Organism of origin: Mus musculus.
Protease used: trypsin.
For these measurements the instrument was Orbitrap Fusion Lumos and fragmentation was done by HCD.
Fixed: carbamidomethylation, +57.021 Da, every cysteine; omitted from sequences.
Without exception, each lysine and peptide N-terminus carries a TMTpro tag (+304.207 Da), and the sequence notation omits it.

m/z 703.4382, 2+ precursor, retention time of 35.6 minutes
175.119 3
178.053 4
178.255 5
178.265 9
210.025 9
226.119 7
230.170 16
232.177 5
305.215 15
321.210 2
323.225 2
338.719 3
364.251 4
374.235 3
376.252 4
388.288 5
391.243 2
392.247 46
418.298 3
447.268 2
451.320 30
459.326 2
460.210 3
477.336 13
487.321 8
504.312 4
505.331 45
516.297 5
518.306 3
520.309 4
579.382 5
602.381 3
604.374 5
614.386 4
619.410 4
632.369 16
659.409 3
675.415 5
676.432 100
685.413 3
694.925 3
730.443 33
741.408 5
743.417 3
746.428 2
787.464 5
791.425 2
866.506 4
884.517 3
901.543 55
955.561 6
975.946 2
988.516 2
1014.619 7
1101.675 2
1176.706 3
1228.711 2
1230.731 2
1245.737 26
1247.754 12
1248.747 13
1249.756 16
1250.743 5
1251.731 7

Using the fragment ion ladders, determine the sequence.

A neutral mass of 1404.862 Da follows from the precursor at m/z 703.4382 with charge 2+.

Stepping through the y ions from the C-terminus, beginning from water plus a proton (19.018):
y1 451.320: +432.302 = K(+304.21)
y2 579.382: +128.062 = Q
y3 676.432: +97.050 = P
y5 901.543: +225.111 = a gap (could be P + Q, in either order)
y6 1014.619: +113.076 = L/I
MH+ exceeds the last y ion by 391.25, corresponding to S with the terminal +304.21

The b ladder begins at 1.007 (a proton) and is read from the N-terminus:
b1 392.247: +391.240 = S with the terminal +304.21
b2 505.331: +113.084 = L/I
b3 602.381: +97.050 = P
b4 730.443: +128.062 = Q
b6 955.561: +225.118 = a gap (could be P + Q, in either order)
Gap between the last b ion and the whole peptide (MH+, less water): 432.30 = K(+304.21)

The matched sequence, SLPQPQK, has a theoretical mass of 1404.859 Da. These steps cannot tell L from I.

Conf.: 99%
Annotated peaks:
451.320,y(1)
579.382,y(2)
676.432,y(3)
901.543,y(5)
1014.619,y(6)
392.247,b(1)
505.331,b(2)
602.381,b(3)
730.443,b(4)
955.561,b(6)
659.409,y(3)-NH3
787.464,y(4)-NH3
884.517,y(5)-NH3
487.321,b(2)-H2O
364.251,a(1)
477.336,a(2)
694.925,parent-NH3++
226.119,int PQ
305.215,intact tag